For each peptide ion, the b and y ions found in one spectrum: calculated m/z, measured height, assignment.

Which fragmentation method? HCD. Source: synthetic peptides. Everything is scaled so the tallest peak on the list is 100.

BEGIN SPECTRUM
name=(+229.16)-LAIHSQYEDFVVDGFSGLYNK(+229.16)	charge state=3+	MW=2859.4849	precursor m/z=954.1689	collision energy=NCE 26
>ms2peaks
376.276 ... 30.6 (y1+)
440.266 ... 6.1 (b6++)
490.319 ... 26.5 (y2+)
521.798 ... 6.1 (b7++)
527.375 ... 4.1 (b3+)
586.319 ... 18.4 (b8++)
615.322 ... 2.0 (y9++)
643.833 ... 69.4 (b9++)
653.382 ... 42.8 (y3+)
717.367 ... 100.0 (b10++)
766.466 ... 12.2 (y4+)
816.435 ... 28.6 (b12++)
823.488 ... 36.7 (y5+)
873.949 ... 34.7 (b13++)
879.525 ... 4.1 (b6+)
902.459 ... 24.5 (b14++)
910.520 ... 44.9 (y6+)
975.994 ... 8.2 (b15++)
1019.510 ... 10.2 (b16++)
1042.588 ... 4.1 (b7+)
1048.020 ... 6.1 (b17++)
1057.588 ... 10.2 (y7+)
1104.562 ... 8.2 (b18++)
1114.609 ... 22.4 (y8+)
1171.631 ... 4.1 (b8+)
1229.636 ... 28.6 (y9+)
1427.773 ... 4.1 (y11+)
END SPECTRUM

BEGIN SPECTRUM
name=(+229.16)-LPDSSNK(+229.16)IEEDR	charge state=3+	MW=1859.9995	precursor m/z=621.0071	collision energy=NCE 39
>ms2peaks
175.119 ... 100.0 (y1+)
290.146 ... 44.0 (y2+)
343.254 ... 62.0 (b1+)
419.188 ... 19.0 (y3+)
440.307 ... 2.0 (b2+)
509.790 ... 2.0 (y6++)
548.231 ... 10.0 (y4+)
555.334 ... 31.0 (b3+)
566.812 ... 1.0 (y7++)
600.853 ... 7.0 (b7++)
610.328 ... 2.0 (y8++)
642.366 ... 6.0 (b4+)
653.844 ... 17.0 (y9++)
657.395 ... 2.0 (b8++)
661.315 ... 10.0 (y5+)
729.398 ... 5.0 (b5+)
759.883 ... 18.0 (y11++)
786.438 ... 3.0 (b10++)
843.441 ... 7.0 (b6+)
843.951 ... 2.0 (b11++)
1018.573 ... 2.0 (y6+)
1306.680 ... 3.0 (y9+)
1421.707 ... 3.0 (y10+)
1518.760 ... 3.0 (y11+)
END SPECTRUM

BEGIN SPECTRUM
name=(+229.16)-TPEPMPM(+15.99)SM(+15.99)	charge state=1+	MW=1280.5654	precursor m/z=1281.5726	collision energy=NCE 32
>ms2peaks
253.085 ... 4.0 (y2+)
331.218 ... 53.0 (b1+)
428.271 ... 2.0 (b2+)
497.173 ... 51.0 (y4+)
557.313 ... 88.0 (b3+)
628.214 ... 2.0 (y5+)
654.366 ... 15.0 (b4+)
725.267 ... 17.0 (y6+)
785.406 ... 100.0 (b5+)
882.459 ... 4.0 (b6+)
951.362 ... 11.0 (y8+)
1029.495 ... 4.0 (b7+)
1116.527 ... 5.0 (b8+)
END SPECTRUM

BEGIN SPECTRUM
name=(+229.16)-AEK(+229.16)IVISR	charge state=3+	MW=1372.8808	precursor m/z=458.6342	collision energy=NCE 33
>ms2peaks
175.119 ... 86.0 (y1+)
262.151 ... 4.0 (y2+)
301.207 ... 7.0 (b1+)
375.235 ... 5.0 (y3+)
394.258 ... 22.0 (b3++)
430.250 ... 8.0 (b2+)
450.800 ... 64.0 (b4++)
472.826 ... 20.0 (y6++)
474.303 ... 8.0 (y4+)
500.334 ... 100.0 (b5++)
537.348 ... 14.0 (y7++)
556.876 ... 57.0 (b6++)
587.388 ... 7.0 (y5+)
600.392 ... 52.0 (b7++)
END SPECTRUM

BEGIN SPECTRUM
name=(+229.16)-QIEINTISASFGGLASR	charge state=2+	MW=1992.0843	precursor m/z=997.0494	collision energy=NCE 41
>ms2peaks
175.119 ... 28.0 (y1+)
262.151 ... 6.0 (y2+)
333.188 ... 5.0 (y3+)
358.229 ... 100.0 (b1+)
446.272 ... 2.0 (y4+)
471.313 ... 30.0 (b2+)
503.294 ... 5.0 (y5+)
560.315 ... 8.0 (y6+)
600.355 ... 63.0 (b3+)
707.383 ... 7.0 (y7+)
713.440 ... 18.0 (b4+)
794.416 ... 7.0 (y8+)
827.482 ... 22.0 (b5+)
865.453 ... 7.0 (y9+)
928.530 ... 14.0 (b6+)
952.485 ... 13.0 (y10+)
1041.614 ... 4.0 (b7+)
1065.569 ... 7.0 (y11+)
1128.646 ... 3.0 (b8+)
1166.616 ... 7.0 (y12+)
1280.659 ... 11.0 (y13+)
1393.743 ... 9.0 (y14+)
1522.786 ... 7.0 (y15+)
1635.870 ... 5.0 (y16+)
1818.980 ... 2.0 (b16+)
END SPECTRUM